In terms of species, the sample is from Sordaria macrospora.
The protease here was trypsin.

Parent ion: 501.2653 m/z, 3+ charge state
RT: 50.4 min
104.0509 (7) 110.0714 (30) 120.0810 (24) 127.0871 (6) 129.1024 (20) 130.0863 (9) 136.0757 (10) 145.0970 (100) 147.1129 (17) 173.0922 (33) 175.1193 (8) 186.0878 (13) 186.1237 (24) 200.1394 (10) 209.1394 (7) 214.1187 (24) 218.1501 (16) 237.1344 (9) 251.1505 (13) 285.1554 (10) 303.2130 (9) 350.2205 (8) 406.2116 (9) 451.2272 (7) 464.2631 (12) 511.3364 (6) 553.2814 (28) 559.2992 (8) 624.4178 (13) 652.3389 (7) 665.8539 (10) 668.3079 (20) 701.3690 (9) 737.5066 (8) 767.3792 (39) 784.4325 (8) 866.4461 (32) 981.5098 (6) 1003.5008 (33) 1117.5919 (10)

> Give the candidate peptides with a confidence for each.
TANVIHVVDFGMAK (99%)

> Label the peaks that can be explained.
a2 (145.10) | y7 (767.38) | b2 (173.09) | y9 (1003.50) | y8 (866.45) | imm. H (110.07) | y5 (553.28) | int. NV-CO (186.12) | int. NV (214.12) | imm. F (120.08) | y1-H2O (129.10) | y6 (668.31) | y1 (147.11) | y2 (218.15) | int. IH (251.15) | int. AN (186.09) | int. NVIH (464.26) | int. ANV (285.16) | y2-H2O (200.14) | int. HV (237.13) | y1-NH3 (130.09) | y4 (406.21) | int. VIH (350.22) | int. HVVD (451.23) | imm. M (104.05) | int. HV-CO (209.14)

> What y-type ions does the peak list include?
y1, y2, y4, y5, y6, y7, y8 and y9.

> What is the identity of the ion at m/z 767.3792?
The peak at m/z 767.3792 is assigned to y7, which represents the last 7 residues (VDFGMAK), charge 1+.